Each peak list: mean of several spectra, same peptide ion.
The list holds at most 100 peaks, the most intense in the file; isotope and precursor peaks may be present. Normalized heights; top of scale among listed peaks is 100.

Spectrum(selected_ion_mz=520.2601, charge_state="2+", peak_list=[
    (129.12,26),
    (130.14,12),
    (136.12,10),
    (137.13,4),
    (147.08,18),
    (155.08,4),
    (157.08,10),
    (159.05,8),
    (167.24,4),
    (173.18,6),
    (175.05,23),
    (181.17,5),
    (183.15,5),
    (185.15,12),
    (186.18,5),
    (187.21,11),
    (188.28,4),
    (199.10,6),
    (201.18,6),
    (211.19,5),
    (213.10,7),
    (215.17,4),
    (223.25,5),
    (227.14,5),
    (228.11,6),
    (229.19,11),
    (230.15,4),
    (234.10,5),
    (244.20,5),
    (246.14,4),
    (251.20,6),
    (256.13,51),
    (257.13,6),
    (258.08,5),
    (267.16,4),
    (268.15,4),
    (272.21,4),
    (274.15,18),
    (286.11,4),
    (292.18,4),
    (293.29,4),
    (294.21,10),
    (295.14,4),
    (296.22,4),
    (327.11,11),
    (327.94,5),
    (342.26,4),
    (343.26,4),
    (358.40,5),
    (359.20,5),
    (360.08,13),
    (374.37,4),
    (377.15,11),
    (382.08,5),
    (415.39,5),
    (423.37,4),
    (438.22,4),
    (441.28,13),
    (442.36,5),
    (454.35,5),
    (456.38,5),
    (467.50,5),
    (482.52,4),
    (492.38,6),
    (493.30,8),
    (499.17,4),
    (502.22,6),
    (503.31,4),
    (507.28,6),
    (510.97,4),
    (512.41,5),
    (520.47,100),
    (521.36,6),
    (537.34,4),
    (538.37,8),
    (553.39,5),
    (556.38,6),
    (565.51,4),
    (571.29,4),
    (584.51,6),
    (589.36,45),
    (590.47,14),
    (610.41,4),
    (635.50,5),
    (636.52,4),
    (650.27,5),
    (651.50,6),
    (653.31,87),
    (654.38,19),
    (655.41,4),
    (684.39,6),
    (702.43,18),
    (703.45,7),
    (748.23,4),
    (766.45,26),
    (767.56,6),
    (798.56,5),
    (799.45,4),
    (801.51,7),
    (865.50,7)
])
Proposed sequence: SSVLPDM[+15.9949]FK, probability 99%
Molecular formula: C46H74N10O15S
Interpreted peaks:
294.21 y2
441.28 y3
653.31 y5
327.11 y5(2+)
766.45 y6
865.50 y7
175.05 b2
274.15 b3
129.12 y1-18
157.08 b2-18
256.13 b3-18
246.14 a3
147.08 y1 or a2
442.36 y3 iso1
654.38 y5 iso1
767.56 y6 iso1

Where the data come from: The sample originates from Zea mays. How were the ions fragmented? By HCD. MS2 resolution: low (0.5 m/z tolerance).